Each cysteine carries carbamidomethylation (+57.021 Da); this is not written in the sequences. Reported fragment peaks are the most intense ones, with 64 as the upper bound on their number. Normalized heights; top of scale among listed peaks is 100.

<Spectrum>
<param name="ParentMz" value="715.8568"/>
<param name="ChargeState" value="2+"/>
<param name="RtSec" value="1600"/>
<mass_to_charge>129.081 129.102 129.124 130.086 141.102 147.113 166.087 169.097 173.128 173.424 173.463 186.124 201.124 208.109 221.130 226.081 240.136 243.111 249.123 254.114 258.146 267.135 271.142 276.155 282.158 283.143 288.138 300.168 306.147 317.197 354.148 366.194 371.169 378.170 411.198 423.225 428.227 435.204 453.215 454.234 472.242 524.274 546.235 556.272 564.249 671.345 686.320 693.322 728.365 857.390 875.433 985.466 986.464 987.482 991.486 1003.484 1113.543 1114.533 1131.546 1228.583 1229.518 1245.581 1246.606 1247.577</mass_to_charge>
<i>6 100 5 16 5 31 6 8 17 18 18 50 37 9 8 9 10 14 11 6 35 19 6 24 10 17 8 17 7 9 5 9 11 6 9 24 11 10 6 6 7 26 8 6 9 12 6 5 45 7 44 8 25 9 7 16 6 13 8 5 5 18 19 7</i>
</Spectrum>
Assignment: GKNQQFGFTFEK
Reliability: very high
Share of listed intensity explained: 68% | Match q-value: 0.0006 | Organism: Fusobacterium nucleatum | Measured neutral mass: 1429.699 Da | Order not fixed by the main ion series: G1-K2
Peak identities: 147.11 = y(1), 276.16 = y(2), 423.23 = y(3), 524.27 = y(4), 671.35 = y(5), 728.37 = y(6), 875.43 = y(7), 1003.48 = y(8), 1131.55 = y(9), 1245.58 = y(10), 186.12 = b(2), 300.17 = b(3), 428.23 = b(4), 454.23 = b(8)²⁺, 129.10 = y(1)-H2O, 130.09 = y(1)-NH3, 258.15 = y(2)-H2O, 985.47 = y(8)-H2O, 986.46 = y(8)-NH3, 1113.54 = y(9)-H2O, 1114.53 = y(9)-NH3, 1228.58 = y(10)-NH3, 169.10 = b(2)-NH3, 282.16 = b(3)-H2O, 283.14 = b(3)-NH3, 411.20 = b(4)-NH3, 686.32 = b(6)-NH3, 221.13 = int(FT-CO), 243.11 = int(NQ), 249.12 = int(FT), 306.15 = int(GFT), 371.17 = int(NQQ), 453.22 = int(FGFT)

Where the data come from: The sample was prepared from Fusobacterium nucleatum subsp. nucleatum ATCC 23726. Conditions of this sample: strain: ATCC 23726. Protease: trypsin. Run on Orbitrap Fusion, fragmented with HCD.